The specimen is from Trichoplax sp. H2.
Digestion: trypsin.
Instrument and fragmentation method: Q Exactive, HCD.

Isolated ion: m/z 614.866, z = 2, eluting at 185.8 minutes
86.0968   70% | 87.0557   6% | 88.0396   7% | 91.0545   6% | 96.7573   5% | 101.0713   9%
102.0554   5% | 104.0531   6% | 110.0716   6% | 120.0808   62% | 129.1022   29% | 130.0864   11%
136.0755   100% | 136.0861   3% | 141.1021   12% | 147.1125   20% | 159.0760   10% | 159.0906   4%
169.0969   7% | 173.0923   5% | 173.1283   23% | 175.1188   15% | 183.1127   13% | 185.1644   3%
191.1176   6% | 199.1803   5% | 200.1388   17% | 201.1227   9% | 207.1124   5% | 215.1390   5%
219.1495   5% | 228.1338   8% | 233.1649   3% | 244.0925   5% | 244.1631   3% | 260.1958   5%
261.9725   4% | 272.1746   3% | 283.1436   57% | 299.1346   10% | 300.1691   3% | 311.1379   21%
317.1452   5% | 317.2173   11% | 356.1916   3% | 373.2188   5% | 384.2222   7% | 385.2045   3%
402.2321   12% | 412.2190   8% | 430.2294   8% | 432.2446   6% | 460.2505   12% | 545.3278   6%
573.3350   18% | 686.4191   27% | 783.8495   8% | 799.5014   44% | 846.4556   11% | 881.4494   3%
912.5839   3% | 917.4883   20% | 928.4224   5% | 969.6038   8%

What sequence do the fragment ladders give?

The precursor is at m/z 614.866, its charge is 2+, and its neutral mass is 1227.717 Da.

y-ion ladder, read starting at the C-terminus, from H2O plus a proton (19.018):
y1 175.1188: +156.1010 = R
y3 373.2188: +198.1000 = maybe P + T; order not shown
y4 460.2505: +87.0317 = S
y5 573.3350: +113.0845 = L/I
y6 686.4191: +113.0841 = L/I
y7 799.5014: +113.0823 = L/I
y8 912.5839: +113.0825 = L/I
y9 969.6038: +57.0199 = G
Subtract the last y ion from the whole peptide (MH+): 259.12 = maybe K + M; order not shown

b ions read from the N-terminal end; the starting point is a proton (1.007):
b2 159.0760: +158.0687 = maybe A + S, or G + T; order not shown
b4 317.1452: +158.0692 = maybe A + S, or G + T; order not shown
b5 430.2294: +113.0842 = L/I

b 159.0760 plus y 969.6038 differs from the neutral mass plus two protons by 101.05 = T

So far the sequence reads <gap 158.0687>TGLLLLS<gap 198.1000>R, with masses in place of the unread parts. Each L may be isoleucine.

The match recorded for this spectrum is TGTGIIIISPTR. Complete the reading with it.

Gap 158.0687 -> TG (158.069)
Gap 198.1000 -> PT (198.100)
Its calculated mass is 1227.719 Da, and the precursor gives 1227.717.

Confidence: 99%
Peak identities: 86.0968 L/I immonium | 159.0760 b2 | 175.1188 y1 | 299.1346 b4-H2O | 317.1452 b4 | 356.1916 y3-NH3 | 373.2188 y3 | 402.2321 a5 | 412.2190 b5-H2O | 430.2294 b5 | 460.2505 y4 | 573.3350 y5 | 686.4191 y6 | 799.5014 y7 | 912.5839 y8 | 969.6038 y9
Apparently also in the isolation window: YFATEAIDGIK, charge 2, m/z 614.32; its peaks: 147.1125 y1 | 260.1958 y2 | 311.1379 b2 | 317.2173 y3 | 432.2446 y4 | 545.3278 y5 | 846.4556 y8 | 917.4883 y9